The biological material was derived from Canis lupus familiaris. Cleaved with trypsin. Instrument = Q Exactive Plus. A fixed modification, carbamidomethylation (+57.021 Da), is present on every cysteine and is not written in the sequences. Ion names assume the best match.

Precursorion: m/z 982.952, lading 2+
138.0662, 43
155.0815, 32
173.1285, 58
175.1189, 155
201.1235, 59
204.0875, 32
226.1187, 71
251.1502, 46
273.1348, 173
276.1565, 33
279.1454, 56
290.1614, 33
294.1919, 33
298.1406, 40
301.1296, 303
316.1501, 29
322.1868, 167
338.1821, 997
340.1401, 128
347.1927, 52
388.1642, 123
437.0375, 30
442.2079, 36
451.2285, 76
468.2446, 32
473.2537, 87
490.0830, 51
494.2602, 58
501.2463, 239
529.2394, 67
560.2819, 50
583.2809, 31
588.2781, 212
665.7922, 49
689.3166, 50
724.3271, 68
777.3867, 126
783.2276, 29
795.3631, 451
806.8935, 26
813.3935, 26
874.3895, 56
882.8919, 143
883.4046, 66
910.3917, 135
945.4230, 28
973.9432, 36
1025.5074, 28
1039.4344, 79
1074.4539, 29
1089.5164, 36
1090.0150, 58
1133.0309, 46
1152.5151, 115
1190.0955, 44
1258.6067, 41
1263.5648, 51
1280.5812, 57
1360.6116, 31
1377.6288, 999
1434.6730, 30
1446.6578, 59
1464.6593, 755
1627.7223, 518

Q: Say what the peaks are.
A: 175.12 [y1] | 322.19 [y2] | 451.23 [y3] | 724.33 [y6] | 795.36 [y7] | 910.39 [y8] | 1039.43 [y9] | 1152.52 [y10] | 1280.58 [y11] | 1377.63 [y12] | 689.32 [y12^2] | 1464.66 [y13] | 1627.72 [y14] | 882.89 [y15^2] | 201.12 [b2] | 338.18 [b3] | 501.25 [b4] | 588.28 [b5] | 813.39 [b7] | 1360.61 [y12-NH3] | 1446.66 [y13-H2O] | 874.39 [y15-NH3^2] | 173.13 [a2] | 473.25 [a4] | 560.28 [a5] | 973.94 [p-H2O^2] | 226.12 [int. PQ] | 251.15 [int. IH] | 273.13 [int. HY-CO] | 301.13 [int. HY] | 388.16 [int. HYS] | 468.24 [int. PQLE]

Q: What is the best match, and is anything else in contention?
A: SIHYSPQLEDAGSEEFR
Reliability: very strong, 99%

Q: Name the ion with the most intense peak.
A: At m/z 1377.6288: y12, corresponding to the last 12 residues (PQLEDAGSEEFR), charge 1+.